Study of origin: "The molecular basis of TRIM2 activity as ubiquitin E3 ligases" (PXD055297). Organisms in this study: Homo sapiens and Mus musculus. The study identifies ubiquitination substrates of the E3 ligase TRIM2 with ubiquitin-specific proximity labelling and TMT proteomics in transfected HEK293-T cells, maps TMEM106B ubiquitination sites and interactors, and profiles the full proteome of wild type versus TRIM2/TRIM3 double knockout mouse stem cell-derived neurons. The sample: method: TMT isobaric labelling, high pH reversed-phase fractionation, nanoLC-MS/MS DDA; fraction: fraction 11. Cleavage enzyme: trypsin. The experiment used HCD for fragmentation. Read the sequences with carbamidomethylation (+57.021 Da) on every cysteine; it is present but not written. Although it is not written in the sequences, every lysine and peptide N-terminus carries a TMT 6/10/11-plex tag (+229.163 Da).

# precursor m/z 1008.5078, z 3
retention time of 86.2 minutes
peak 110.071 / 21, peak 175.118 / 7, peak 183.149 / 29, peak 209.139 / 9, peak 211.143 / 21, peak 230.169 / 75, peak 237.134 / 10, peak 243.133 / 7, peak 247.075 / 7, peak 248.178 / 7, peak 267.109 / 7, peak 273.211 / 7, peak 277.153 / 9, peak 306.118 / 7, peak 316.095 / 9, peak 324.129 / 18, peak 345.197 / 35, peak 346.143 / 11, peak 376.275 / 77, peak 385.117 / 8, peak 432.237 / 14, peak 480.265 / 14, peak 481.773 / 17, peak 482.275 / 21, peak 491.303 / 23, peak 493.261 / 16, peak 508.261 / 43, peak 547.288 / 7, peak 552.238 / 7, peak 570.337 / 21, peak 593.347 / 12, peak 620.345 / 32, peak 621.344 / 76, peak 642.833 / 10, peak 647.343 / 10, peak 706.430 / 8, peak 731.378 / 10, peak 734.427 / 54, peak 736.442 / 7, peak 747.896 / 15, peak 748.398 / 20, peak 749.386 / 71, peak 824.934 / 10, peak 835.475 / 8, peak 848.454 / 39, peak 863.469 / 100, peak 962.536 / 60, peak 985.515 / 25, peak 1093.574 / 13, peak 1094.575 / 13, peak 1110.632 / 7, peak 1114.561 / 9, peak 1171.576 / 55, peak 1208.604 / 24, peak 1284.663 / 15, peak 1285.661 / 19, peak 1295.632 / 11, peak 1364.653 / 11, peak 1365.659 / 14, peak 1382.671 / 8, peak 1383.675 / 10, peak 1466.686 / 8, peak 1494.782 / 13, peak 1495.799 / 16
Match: DYIIEVMDSSM[Oxidation]PLIGEHVEEDK
Assignment confidence: 0.99
Monoisotopic mass: 3022.4921 Da | Mass error: +3.1 ppm | Intensity explained: 87% | Cleavages seen: 20 of 21 | Source protein: Synapsin-3 (Syn3, Q8JZP2) | Organism: Mus musculus
Fragment ions:
- b5, 863.469
- y1, 376.275
- b3, 621.344
- cleaved tag, 230.169
- y4, 749.386
- b6, 962.536
- y8, 1171.576
- b4, 734.427
- b2, 508.261
- y5, 848.454
- b1, 345.197
- y3, 620.345
- internal-PL-CO, 183.149
- y6, 985.515
- b8, 1208.604
- y2, 491.303
- internal-PL, 211.143
- immonium H, 110.071
- y11²⁺ iso1, 748.398
- y9 iso1, 1285.661
- internal-GEH, 324.129
- y6²⁺, 493.261
- y11²⁺, 747.896
- y9, 1284.663
- a2, 480.265
- b10-H2O iso1, 1365.659
- b7 iso1, 1094.575
- y11, 1494.782
- b7, 1093.574
- a3, 593.347
- b10-H2O, 1364.653
- b9, 1295.632
- internal-VMD, 346.143
- y9²⁺, 642.833
- b10 iso1, 1383.675
- y4-H2O, 731.378
- internal-HV, 237.134
- y7, 1114.561
- internal-YI, 277.153
- internal-HV-CO, 209.139
- a4, 706.430
- b10, 1382.671
- a5, 835.475
- internal-EH, 267.109
- internal-MD, 247.075
- internal-IE, 243.133
- internal-GEH-H2O, 306.118